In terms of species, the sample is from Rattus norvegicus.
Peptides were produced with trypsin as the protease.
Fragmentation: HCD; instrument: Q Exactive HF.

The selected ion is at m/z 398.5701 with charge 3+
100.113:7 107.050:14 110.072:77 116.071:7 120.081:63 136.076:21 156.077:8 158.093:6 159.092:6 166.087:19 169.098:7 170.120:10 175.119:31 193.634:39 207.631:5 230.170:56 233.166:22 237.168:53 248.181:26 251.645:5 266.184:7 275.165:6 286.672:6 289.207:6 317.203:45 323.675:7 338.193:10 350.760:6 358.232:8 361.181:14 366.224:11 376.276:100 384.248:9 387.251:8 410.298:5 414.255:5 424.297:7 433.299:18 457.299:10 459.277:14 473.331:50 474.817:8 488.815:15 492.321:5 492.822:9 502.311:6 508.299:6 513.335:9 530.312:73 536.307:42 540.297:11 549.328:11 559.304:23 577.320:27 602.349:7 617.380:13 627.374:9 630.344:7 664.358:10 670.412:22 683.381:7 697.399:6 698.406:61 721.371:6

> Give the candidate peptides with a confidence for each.
(+229.16)-SPYSGPK(+229.16), 0.99

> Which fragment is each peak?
[(376.28, "y1+"), (230.17, "cleaved tag"), (237.17, "y2++"), (473.33, "y2+"), (317.20, "b1+"), (577.32, "b3+"), (559.30, "b3-H2O+"), (136.08, "imm. Y"), (617.38, "y4+"), (549.33, "a3+"), (664.36, "b4+"), (721.37, "b5+"), (289.21, "a1+"), (414.26, "b2+")]

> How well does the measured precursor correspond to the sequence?
The mass error is +2.3 ppm, as the calculated m/z is 398.5692.